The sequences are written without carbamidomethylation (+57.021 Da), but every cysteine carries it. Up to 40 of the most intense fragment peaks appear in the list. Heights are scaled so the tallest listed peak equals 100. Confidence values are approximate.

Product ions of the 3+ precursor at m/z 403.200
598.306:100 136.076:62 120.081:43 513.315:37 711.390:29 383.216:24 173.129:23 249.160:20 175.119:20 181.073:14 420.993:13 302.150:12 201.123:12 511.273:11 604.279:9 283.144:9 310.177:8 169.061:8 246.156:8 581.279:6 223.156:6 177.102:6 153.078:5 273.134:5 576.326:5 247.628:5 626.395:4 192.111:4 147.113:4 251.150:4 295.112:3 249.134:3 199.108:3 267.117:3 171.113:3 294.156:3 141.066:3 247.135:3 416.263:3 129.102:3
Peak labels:
mz,ion
175.12,y1 +R
246.16,y2 +A
383.22,y3 +H
192.11,y3 2+
511.27,y4 +Q
598.31,y5 +S
711.39,y6 +I
247.63,y4-NH3 2+
581.28,y5-NH3
169.06,b2-H2O
173.13,int. IS-CO
201.12,int. IS
120.08,immonium F
136.08,immonium Y
Proposed peptide: EGFYISQHAR 0.99
Elemental formula: C54H78N16O16; Calculated monoisotopic mass: 1206.5782 Da; Bonds covered: 6 of 9; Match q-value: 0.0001; Protein: Protein strawberry notch isoform X1 (LOC113494396, A0A7E5VJK9); Position in protein: 1182-1191; Order taken from the database: E1-Y4

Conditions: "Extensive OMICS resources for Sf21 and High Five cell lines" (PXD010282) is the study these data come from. The study covers Spodoptera frugiperda and Trichoplusia ni. Experimental condition: strain: High Five; material: cells; extract: tryptic peptides, high pH reversed-phase prefractionated; method: MaxQuant Andromeda peak list, HCD FTMS. Cleaved with trypsin. Processing: isotope clusters collapsed and converted to charge 1; other peaks left as measured.